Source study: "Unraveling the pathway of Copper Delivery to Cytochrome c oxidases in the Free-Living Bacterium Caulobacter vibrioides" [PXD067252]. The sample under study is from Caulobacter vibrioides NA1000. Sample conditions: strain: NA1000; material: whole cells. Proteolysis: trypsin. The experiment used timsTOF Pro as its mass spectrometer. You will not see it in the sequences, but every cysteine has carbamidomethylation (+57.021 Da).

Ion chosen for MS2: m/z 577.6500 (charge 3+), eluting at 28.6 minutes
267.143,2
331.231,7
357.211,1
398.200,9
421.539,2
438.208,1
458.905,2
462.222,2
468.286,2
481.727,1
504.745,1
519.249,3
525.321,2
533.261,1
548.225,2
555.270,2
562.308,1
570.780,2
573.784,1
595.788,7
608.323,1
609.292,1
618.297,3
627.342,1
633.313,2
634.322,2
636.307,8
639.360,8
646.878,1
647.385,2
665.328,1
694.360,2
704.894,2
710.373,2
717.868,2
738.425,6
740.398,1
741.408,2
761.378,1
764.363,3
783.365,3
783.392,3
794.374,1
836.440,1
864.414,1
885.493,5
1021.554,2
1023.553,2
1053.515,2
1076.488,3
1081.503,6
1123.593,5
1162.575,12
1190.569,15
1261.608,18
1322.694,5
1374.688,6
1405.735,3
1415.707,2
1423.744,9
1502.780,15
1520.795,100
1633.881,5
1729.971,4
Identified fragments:
331.231	y3 +ALK
468.286	y4 +H
525.321	y5 +G
639.360	y6 +N
738.425	y7 +V
885.493	y8 +F
1123.593	y10 +TH
562.308	y10++
1322.694	y12 +AQ
1423.744	y13 +T
1520.795	y14 +P
1633.881	y15 +I
1405.735	y13-H2O
1502.780	y14-H2O
438.208	AQTH internal
636.307	PTAQTH internal
Possible identities:
1. PIPTAQTHFVNGHALK, confident, 99%
Modified residues: none
Monoisotopic mass: 1729.9264 Da
Mass error: +1.0 ppm
Matched intensity: 55%
Organism: Caulobacter vibrioides
Cleavage: one end was not made by the enzyme
Order not shown by the fragments: A5-Q6, T7-H8, A14-K16